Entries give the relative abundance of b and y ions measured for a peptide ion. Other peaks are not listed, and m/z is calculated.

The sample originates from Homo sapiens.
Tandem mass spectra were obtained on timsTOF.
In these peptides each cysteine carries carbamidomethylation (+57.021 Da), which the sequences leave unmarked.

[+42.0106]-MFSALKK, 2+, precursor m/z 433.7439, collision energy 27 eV
-----
	275.208	184 "y2"
	321.127	221 "b2"
	388.292	170 "y3"
	408.159	142 "b3"
	459.329	340 "y4"
	546.361	1000 "y5"
	693.429	530 "y6"
-----

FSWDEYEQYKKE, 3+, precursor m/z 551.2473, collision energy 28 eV
-----
	235.108	600 "b2"
	276.155	488 "y2"
	404.250	619 "y3"
	494.243	628 "y7^2"
	536.214	177 "b4"
	567.314	121 "y4"
	616.278	419 "y9^2"
	665.257	284 "b5"
	688.793	330 "b10^2"
	695.372	191 "y5"
	709.317	316 "y10^2"
	752.833	1000 "y11^2"
	752.841	609 "b11^2"
	824.415	144 "y6"
	987.478	219 "y7"
	1116.521	260 "y8"
	1231.548	209 "y9"
-----

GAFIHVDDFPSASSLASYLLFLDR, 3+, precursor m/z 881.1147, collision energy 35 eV
-----
	290.146	1000 "y2"
	403.230	618 "y3"
	513.785	331 "y8^2"
	526.277	346 "b5"
	550.298	346 "y4"
	629.299	846 "b12^2"
	649.361	360 "y11^2"
	663.382	478 "y5"
	716.331	816 "b14^2"
	772.873	941 "b15^2"
	776.466	375 "y6"
	820.438	456 "y15^2"
	939.530	721 "y7"
	1002.468	618 "b9"
	1026.562	243 "y8"
	1046.523	566 "b20^2"
	1097.599	228 "y9"
	1257.590	338 "b12"
	1344.622	294 "b13"
	1384.747	390 "y12"
	1455.784	198 "y13"
-----

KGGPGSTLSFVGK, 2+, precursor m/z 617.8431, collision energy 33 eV
-----
	204.134	593 "y2"
	303.203	1000 "y3"
	537.303	531 "y5"
	585.299	381 "b7"
	650.387	416 "y6"
	698.383	761 "b8"
	785.415	708 "b9"
	895.488	257 "y9"
	932.484	903 "b10"
	992.541	575 "y10"
	1031.552	345 "b11"
	1049.563	496 "y11"
	1088.573	354 "b12"
	1106.584	664 "y12"
-----

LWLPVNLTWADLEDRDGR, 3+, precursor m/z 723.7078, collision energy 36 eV
-----
	232.140	265 "y2"
	300.171	655 "b2"
	413.255	166 "b3"
	488.228	286 "y8^2"
	503.268	99 "y4"
	510.307	236 "b4"
	523.747	147 "y9^2"
	616.786	163 "y10^2"
	618.295	218 "y5"
	667.310	270 "y11^2"
	723.852	215 "y12^2"
	747.338	173 "y6"
	780.874	262 "y13^2"
	830.408	189 "y14^2"
	860.422	118 "y7"
	878.934	1000 "y15^2"
	935.476	537 "y16^2"
	975.449	149 "y8"
	1028.516	442 "y17^2"
	1046.486	123 "y9"
-----

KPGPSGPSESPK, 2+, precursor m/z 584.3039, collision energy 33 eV
-----
	244.166	190 "y2"
	331.198	587 "y3"
	547.272	1000 "y5"
	621.336	496 "b7"
	701.346	595 "y7"
	837.410	248 "b9"
	885.431	446 "y9"
	924.442	463 "b10"
	942.453	760 "y10"
	1021.495	975 "b11"
	1039.505	579 "y11"
-----

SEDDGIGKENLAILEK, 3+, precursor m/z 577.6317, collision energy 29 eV
-----
	217.082	145 "b2"
	276.155	374 "y2"
	332.109	469 "b3"
	389.239	255 "y3"
	400.747	403 "y7^2"
	401.682	258 "b8^2"
	447.136	223 "b4"
	502.324	374 "y4"
	504.157	296 "b5"
	529.316	500 "y9^2"
	557.827	1000 "y10^2"
	573.361	535 "y5"
	579.767	506 "b11^2"
	614.369	211 "y11^2"
	617.241	110 "b6"
	642.880	362 "y12^2"
	671.828	371 "b13^2"
	686.445	104 "y6"
	700.393	657 "y13^2"
	757.907	503 "y14^2"
	800.488	242 "y7"
	822.428	230 "y15^2"
	929.530	217 "y8"
	931.400	101 "b9"
	1045.443	208 "b10"
	1057.625	226 "y9"
	1114.647	271 "y10"
-----

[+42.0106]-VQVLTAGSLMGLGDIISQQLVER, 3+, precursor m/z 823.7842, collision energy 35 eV
-----
	644.373	487 "y5"
	714.396	471 "y13^2"
	798.436	513 "b8"
	836.459	281 "y15^2"
	859.463	1000 "y7"
	879.975	582 "y16^2"
	908.485	265 "y17^2"
	972.547	196 "y8"
	994.528	444 "y19^2"
	1051.070	502 "y20^2"
	1100.604	693 "y21^2"
	1200.658	238 "y10"
-----